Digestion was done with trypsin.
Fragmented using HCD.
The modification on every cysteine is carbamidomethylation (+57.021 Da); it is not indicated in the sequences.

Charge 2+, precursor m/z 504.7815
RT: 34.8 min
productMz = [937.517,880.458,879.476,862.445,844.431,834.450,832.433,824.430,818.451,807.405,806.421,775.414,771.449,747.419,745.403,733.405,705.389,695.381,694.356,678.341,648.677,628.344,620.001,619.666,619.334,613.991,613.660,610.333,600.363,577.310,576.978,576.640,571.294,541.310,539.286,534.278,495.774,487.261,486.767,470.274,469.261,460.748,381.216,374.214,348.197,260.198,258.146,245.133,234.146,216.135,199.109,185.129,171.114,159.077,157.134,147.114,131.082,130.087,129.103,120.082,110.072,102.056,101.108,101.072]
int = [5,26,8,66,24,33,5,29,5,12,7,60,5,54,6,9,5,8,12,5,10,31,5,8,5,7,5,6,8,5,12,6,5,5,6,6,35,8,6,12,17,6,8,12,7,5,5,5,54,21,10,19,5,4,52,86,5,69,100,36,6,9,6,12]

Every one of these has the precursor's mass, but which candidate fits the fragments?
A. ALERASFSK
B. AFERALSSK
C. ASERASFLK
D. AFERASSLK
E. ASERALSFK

ALERASFSK, labeled A. The matched b and y ions number 15 for A, 6 for B, 6 for C, 5 for D and 7 for E.

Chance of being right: 99%
Fragment annotation: y1-H2O at 129.103, y1 at 147.114, y1-NH3 at 130.087, b8 at 862.445, b7 at 775.414, a7 at 747.419, y2 at 234.146, a2 at 157.134, immonium F at 120.082, p-H2O++ at 495.774, a8 at 834.450, b6 at 628.344, y7 at 824.430, b8-H2O at 844.431, y2-H2O at 216.135, b2 at 185.129, y8++ at 469.261, y7-NH3 at 807.405, b4 at 470.274, immonium E at 102.056, y6 at 695.381, y3 at 381.216, y7-H2O at 806.421, y6++ at 348.197, immonium K at 101.108, b6-H2O at 610.333, y5 at 539.286, y8-NH3++ at 460.748, b5 at 541.310, internal AS-CO at 131.082, y8 at 937.517, internal AS at 159.077